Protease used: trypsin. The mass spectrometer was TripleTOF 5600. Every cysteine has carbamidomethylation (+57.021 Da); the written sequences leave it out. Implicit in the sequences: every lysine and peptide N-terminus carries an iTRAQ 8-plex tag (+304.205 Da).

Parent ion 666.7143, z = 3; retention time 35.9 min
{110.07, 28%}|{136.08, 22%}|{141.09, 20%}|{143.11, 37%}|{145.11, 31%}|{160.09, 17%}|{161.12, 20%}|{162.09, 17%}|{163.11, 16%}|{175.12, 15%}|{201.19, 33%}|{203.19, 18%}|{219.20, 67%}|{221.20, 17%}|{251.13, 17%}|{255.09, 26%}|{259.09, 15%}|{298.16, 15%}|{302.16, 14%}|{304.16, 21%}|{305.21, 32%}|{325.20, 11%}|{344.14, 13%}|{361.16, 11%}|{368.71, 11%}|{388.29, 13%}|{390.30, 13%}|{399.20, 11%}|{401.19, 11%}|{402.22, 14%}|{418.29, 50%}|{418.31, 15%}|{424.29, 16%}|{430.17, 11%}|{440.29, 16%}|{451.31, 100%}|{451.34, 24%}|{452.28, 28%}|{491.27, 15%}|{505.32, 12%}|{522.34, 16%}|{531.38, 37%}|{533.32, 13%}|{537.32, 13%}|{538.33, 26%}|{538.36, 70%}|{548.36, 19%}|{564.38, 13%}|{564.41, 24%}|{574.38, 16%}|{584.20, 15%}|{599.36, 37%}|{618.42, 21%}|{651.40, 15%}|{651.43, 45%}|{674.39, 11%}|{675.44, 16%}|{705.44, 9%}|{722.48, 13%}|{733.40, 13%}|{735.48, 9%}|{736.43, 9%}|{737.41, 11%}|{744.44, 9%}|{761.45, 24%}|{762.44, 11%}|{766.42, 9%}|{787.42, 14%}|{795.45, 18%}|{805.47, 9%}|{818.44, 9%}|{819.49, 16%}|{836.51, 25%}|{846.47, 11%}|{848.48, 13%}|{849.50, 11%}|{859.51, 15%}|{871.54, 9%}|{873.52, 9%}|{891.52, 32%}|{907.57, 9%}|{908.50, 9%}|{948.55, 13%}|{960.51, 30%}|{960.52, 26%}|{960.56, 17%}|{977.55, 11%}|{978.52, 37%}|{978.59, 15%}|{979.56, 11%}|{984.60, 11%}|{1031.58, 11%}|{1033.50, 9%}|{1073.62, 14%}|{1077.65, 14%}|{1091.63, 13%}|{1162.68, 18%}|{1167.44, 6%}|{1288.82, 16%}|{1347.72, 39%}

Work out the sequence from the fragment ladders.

The precursor at m/z 666.7143, charge 3+, has a neutral mass of 1997.121 Da.

Reading the y ions from the C-terminus, with water plus a proton (19.018) as the start:
y1 451.31: +432.29 = K(+304.21)
y2 538.36: +87.05 = S
y3 651.43: +113.07 = L/I
y4 722.48: +71.05 = A
y5 836.51: +114.03 = N
y6 907.57: +71.06 = A
Gap between the last y ion and the whole peptide (MH+): 1090.56 = a gap (residues unknown)

b series read N-terminus first; origin at a proton (1.007):
b1 418.29: +417.28 = L/I with the terminal +304.21
b2 531.38: +113.09 = L/I
b3 618.42: +87.04 = S
b4 675.44: +57.02 = G
b6 891.52: +216.08 = a gap that could be D + T, or E + S
b8 1091.63: +200.11 = a gap that could be L/I + S, or T + V
b9 1162.68: +71.05 = A

Reading, N- to C-terminus: LLSG(216.08 Da)(200.11 Da)ANALSK (unresolved stretches are given as masses). Any L could be I.

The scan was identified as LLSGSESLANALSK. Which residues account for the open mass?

216.08: SE, 216.075 by calculation
200.11: SL, 200.116 by calculation
The peptide's calculated mass is 1997.162 Da.

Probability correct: 0.99
Marked peaks: 451.31 y1; 538.36 y2; 651.43 y3; 722.48 y4; 836.51 y5; 907.57 y6; 418.29 b1; 531.38 b2; 618.42 b3; 675.44 b4; 891.52 b6; 978.52 b7; 1091.63 b8; 1162.68 b9; 1347.72 b11; 705.44 y4-NH3; 819.49 y5-NH3; 960.52 b7-H2O; 1073.62 b8-H2O; 390.30 a1; 305.21 tag ion